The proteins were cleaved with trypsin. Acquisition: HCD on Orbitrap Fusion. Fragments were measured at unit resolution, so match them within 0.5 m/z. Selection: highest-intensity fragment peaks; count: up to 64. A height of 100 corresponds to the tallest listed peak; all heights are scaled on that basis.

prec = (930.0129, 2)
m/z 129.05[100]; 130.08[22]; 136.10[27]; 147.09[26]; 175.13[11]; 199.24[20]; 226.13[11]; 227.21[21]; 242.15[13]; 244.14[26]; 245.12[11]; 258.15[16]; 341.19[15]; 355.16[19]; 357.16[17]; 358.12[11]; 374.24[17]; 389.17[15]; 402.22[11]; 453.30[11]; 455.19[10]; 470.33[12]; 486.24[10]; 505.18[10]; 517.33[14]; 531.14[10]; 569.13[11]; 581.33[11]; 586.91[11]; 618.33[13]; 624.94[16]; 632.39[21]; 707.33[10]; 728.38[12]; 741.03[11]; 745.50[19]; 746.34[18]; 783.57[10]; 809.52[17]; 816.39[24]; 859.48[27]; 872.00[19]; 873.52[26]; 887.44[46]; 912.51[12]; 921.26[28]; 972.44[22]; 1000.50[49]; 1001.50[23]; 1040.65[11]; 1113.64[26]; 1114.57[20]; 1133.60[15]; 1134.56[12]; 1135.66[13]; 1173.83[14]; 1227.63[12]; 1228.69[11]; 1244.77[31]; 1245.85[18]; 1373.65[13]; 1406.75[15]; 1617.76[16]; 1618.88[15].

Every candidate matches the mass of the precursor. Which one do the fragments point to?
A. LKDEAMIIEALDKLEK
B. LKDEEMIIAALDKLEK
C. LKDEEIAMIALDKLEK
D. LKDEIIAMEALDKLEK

Option B.

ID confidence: almost certain
Peak identities: 147.09 [y1]; 389.17 [y3]; 517.33 [y4]; 632.39 [y5]; 745.50 [y6]; 816.39 [y7]; 887.44 [y8]; 1000.50 [y9]; 1113.64 [y10]; 1244.77 [y11]; 1373.65 [y12]; 1617.76 [y14]; 809.52 [y14^2]; 873.52 [y15^2]; 242.15 [b2]; 357.16 [b3]; 486.24 [b4]; 859.48 [b7]; 972.44 [b8]; 1227.63 [b11]; 129.05 [y1-18]; 258.15 [y2-18]; 728.38 [b6-18 or y6-17]; 921.26 [precursor-18^2]; 1001.50 [y9 isotope]; 1228.69 [b11 isotope]; 1245.85 [y11 isotope]; 1618.88 [y14 isotope]